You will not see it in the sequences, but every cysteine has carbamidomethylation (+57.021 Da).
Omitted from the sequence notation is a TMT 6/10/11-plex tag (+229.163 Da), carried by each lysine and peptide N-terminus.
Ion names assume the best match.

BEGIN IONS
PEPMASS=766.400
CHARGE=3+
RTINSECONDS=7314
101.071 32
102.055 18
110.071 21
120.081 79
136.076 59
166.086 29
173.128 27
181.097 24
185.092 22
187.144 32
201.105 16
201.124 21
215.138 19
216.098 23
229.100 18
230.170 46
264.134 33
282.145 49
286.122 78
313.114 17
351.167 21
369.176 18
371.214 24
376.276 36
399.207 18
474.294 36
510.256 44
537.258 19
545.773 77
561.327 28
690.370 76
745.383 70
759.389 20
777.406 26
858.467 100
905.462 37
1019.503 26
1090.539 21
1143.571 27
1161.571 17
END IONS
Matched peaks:
  166.086 y1
  474.294 b2
  561.327 b3
  690.370 b4
  777.406 b5
  905.462 b6
  1019.503 b7
  1090.539 b8
  1161.571 b9
  759.389 b5-H2O
  1143.571 b9-H2O
  216.098 ASG internal
  101.071 immonium Q
  102.055 immonium E
  120.081 immonium F
  230.170 whole tag
Best candidate: MLSESQNAASGTILSPTTLF (0.90)
Modifications: only the fixed ones
Formula: C97[13C]4H166N23[15N]O34S
Calculated monoisotopic mass: 2296.1824 Da
Bond coverage: 9 of 19
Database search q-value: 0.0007
Observed mass: 2296.178 Da
Order not fixed by the main ion series: M1-L2, S10-L19

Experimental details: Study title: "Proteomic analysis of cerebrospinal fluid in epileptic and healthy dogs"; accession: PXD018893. In terms of species, the sample is from Canis lupus familiaris. Experimental condition: material: cerebrospinal fluid. enzyme=trypsin. The instrument used was Q Exactive Plus.